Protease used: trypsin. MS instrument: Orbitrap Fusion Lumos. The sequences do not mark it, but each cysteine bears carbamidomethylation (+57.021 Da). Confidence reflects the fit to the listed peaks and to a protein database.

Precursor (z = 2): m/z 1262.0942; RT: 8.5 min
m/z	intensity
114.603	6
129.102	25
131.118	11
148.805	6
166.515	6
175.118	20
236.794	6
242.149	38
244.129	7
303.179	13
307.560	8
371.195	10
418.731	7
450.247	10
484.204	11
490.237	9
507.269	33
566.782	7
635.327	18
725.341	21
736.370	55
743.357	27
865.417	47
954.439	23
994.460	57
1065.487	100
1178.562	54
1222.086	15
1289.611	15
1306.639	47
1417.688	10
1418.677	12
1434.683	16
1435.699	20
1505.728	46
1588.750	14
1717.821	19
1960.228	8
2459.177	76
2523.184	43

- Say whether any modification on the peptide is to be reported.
  Yes, modified as follows: oxidation on M8.

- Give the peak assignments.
  y1 (175.118), y2 (303.179), y3 (450.247), y4 (507.269), y5 (635.327), y6 (736.370), y7 (865.417), y8 (994.460), y9 (1065.487), y10 (1178.562), y11 (1306.639), y12 (1434.683), y13 (1505.728), b2 (242.149), b3 (371.195), b6 (743.357), y4-NH3 (490.237), y11-NH3 (1289.611), y12-NH3 (1417.688), b6-H2O (725.341), precursor (2523.184), internal DK (244.129), y12 13C (1435.699)

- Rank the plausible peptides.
  LQEDKEQM[+15.9949]AQQLAEETQGFQR
Assignment confidence: 0.99

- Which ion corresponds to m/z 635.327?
  The peak at m/z 635.327 is the ion y5, which here means the last 5 residues (QGFQR), charge 1+.

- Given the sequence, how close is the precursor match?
  The m/z calculates to 1262.0926, so the error is +1.2 ppm.

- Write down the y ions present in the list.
  y1, y2, y3, y4, y5, y6, y7, y8, y9, y10, y11, y12 and y13.

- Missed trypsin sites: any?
  After K5; 1 in total.